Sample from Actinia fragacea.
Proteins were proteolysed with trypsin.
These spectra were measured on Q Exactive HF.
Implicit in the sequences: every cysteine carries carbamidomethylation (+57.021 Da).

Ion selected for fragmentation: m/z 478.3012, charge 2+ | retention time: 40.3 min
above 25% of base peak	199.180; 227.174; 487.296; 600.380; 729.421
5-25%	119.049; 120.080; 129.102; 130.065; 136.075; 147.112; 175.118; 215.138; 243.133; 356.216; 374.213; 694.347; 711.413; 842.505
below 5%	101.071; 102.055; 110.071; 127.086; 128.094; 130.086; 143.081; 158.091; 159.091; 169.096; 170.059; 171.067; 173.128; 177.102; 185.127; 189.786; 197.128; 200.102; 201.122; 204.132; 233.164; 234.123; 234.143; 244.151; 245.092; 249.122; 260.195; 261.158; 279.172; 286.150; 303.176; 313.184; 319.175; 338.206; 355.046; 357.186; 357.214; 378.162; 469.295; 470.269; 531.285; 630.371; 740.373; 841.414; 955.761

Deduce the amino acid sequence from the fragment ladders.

The neutral mass of the precursor (m/z 478.3012, 2+) is 954.588 Da.

y series, read from the C-terminus, starting from water plus a proton (19.018):
y1 175.118: +156.100 = R
y2 303.176: +128.058 = Q
y3 374.213: +71.037 = A
y4 487.296: +113.083 = L/I
y5 600.380: +113.084 = L/I
y6 729.421: +129.041 = E
y7 842.505: +113.084 = L/I
Step from the last y ion to MH+: 113.09 = L/I

Start at 1.007 (a proton) and follow the b series from the N-terminus:
b2 227.174: +226.167 = perhaps L/I + L/I
b3 356.216: +129.042 = E
b4 469.295: +113.079 = L/I

The matching peptide is LIEIIAQR; 954.586 Da is its calculated mass. Telling L from I takes more than these masses.

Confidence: near certain
What each peak is:
y6: 729.421
a2: 199.180
y5: 600.380
y4: 487.296
b2: 227.174
y3: 374.213
b3: 356.216
y1: 175.118
y7: 842.505
internal IE-CO: 215.138
internal IE: 243.133
y6-H2O: 711.413
y3-NH3: 357.186
y2-NH3: 286.150
internal AQ: 200.102
immonium E: 102.055
y2: 303.176
y4-NH3: 470.269
internal IAQ: 313.184
b3-H2O: 338.206
immonium Q: 101.071
b4: 469.295
y1-NH3: 158.091
internal IA: 185.127
y4(2+): 244.151